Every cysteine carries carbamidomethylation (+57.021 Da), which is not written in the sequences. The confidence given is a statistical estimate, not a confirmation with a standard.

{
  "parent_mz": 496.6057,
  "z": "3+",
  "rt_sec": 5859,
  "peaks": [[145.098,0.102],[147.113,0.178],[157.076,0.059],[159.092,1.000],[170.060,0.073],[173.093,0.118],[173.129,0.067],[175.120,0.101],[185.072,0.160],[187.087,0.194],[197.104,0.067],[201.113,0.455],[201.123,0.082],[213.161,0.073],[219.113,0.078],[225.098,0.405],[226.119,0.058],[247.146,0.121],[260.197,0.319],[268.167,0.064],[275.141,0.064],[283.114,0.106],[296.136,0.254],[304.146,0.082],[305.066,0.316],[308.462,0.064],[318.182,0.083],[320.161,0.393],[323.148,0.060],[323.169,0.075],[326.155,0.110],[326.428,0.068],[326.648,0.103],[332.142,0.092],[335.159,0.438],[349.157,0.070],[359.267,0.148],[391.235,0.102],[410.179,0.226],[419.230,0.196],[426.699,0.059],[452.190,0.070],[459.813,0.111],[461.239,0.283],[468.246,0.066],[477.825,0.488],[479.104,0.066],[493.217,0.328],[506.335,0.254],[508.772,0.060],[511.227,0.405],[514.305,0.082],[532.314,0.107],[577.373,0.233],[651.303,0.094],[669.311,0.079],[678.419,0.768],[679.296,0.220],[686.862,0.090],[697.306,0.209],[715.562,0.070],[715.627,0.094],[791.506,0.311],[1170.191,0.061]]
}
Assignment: SHANTWLTAFVLK, 0.99
Chemical formula: C70H106N18O18 | Calculated monoisotopic mass: 1486.7932 Da | Mass error: +1.4 ppm | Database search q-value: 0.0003 | Source protein: Alpha-2-macroglobulin-P (A2m, Q6GQT1) | Protein positions: 1035-1047 | Residues the ladder does not order: S1-H2
Interpreted peaks: 145.098 is internal TA-CO, 147.113 is y1, 159.092 is immonium W, 173.093 is internal TA, 197.104 is a2, 213.161 is internal VL, 219.113 is internal AF, 225.098 is b2, 247.146 is internal FV, 260.197 is y2, 296.136 is b3, 318.182 is internal AFV, 320.161 is internal TAF, 323.148 is internal HAN, 349.157 is b6 2+, 359.267 is y3, 410.179 is b4, 419.230 is internal TAFV, 493.217 is b5-H2O, 506.335 is y4, 511.227 is b5, 577.373 is y5, 669.311 is a6, 678.419 is y6, 679.296 is b6-H2O, 697.306 is b6, 791.506 is y7

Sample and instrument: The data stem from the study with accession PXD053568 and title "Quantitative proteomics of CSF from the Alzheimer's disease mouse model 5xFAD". The biological source of the sample is Mus musculus. The study tests how amyloid pathology in the 5xFAD Alzheimer's disease mouse model changes the cerebrospinal fluid proteome, using an improved CSF collection method. CSF from 7-month-old 5xFAD mice and wild-type littermates (n = 5 each) was analysed by label-free LC-MS/MS with both data-dependent and data-independent acquisition. The sample: material: cerebrospinal fluid. Digestion: trypsin. Fragmentation was carried out by HCD, with Q Exactive HF as the instrument.